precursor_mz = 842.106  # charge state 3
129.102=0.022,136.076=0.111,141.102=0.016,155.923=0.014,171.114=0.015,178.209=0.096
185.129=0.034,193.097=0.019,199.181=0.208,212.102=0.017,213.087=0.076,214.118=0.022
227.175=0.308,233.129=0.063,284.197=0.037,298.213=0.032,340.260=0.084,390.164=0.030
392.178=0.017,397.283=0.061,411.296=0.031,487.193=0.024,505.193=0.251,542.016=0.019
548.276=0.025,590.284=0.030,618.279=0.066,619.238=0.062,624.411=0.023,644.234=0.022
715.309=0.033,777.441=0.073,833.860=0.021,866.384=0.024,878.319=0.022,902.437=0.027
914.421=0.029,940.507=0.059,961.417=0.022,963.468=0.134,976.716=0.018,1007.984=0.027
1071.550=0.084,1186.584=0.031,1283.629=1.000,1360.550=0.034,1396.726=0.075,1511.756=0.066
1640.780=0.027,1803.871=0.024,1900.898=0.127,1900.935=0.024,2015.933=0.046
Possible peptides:
* ILLAVNPYEDIPDMYSSNTIKK, 0.99
Modified residues: none
Formula: C114H182N26O36S
From protein: Myosin heavy chain 95F isoform X1 (LOC113500466, A0A7E5W9C5)
Residues: 93-114
Organism: Trichoplusia ni
Cleavage: one end was not made by the enzyme
Order not fixed by the main ion series: S16-K22
Ions assigned: 129.102 = y1-H2O+, 136.076 = imm. Y, 171.114 = internal AV, 185.129 = internal LA, 199.181 = a2+, 212.102 = internal NP, 213.087 = internal PD, 214.118 = internal VN, 227.175 = b2+, 284.197 = internal LAV, 298.213 = internal LLA, 340.260 = b3+, 390.164 = internal PYE, 397.283 = internal LLAV, 411.296 = b4+, 505.193 = internal PYED, 618.279 = internal PYEDI, 624.411 = b6+, 777.441 = y7+, 902.437 = y15++, 940.507 = y8+, 1007.984 = y17++, 1071.550 = y9+, 1186.584 = y10+, 1283.629 = y11+, 1396.726 = y12+, 1511.756 = y13+, 1640.780 = y14+, 1803.871 = y15+, 1900.898 = y16+

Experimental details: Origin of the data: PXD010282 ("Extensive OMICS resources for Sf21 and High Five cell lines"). Species in the dataset: Spodoptera frugiperda and Trichoplusia ni. Experimental condition: strain: High Five; material: cells; extract: tryptic peptides, high pH reversed-phase prefractionated; method: MaxQuant Andromeda peak list, HCD FTMS. Cleaved with trypsin. Charge deconvolution was applied to those fragments whose charge was readable.